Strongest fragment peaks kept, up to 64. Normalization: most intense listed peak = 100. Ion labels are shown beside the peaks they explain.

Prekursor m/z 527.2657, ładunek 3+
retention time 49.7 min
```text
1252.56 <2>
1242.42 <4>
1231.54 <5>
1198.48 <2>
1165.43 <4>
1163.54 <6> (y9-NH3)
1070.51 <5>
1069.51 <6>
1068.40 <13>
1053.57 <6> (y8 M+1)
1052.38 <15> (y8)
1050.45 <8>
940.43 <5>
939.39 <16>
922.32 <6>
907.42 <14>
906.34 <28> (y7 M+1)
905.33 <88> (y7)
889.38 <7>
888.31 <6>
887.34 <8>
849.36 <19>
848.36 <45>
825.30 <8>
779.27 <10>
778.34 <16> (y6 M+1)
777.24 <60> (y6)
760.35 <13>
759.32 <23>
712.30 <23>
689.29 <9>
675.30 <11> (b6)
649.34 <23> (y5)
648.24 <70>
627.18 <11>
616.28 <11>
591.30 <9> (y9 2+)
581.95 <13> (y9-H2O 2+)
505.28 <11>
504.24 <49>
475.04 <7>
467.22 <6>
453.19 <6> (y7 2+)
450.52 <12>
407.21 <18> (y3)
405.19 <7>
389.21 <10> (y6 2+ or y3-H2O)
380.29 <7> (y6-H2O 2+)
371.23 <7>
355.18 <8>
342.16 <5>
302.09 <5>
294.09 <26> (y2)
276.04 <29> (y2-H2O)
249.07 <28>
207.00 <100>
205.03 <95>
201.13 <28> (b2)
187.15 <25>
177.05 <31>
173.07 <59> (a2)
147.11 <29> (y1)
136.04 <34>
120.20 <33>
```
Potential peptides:
1) AEAQKM[+15.9949]QQELLM[+15.9949]K 99%
Modified residues: oxidation on M6 and oxidation on M12; Elemental formula: C65H114N18O23S2; Matched intensity: 37%; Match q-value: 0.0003; Observed mass: 1578.775 Da; Order not shown by the fragments: A1-E2, A3-Q4, E9-L10

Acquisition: The sample is from Xenopus laevis. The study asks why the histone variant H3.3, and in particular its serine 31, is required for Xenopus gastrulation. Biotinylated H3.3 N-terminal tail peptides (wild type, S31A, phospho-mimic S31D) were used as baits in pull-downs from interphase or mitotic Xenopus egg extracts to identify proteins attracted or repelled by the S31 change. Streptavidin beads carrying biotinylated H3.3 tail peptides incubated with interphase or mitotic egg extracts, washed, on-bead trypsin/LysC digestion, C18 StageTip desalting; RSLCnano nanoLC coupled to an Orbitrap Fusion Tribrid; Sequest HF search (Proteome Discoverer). The sample: material: egg extract; extract: biotinylated H3.3 N-terminal tail peptide pull-down, streptavidin beads. Digestion protease: trypsin. Fragmentation was done with HCD. Expect fragment mass errors of up to 0.5 m/z.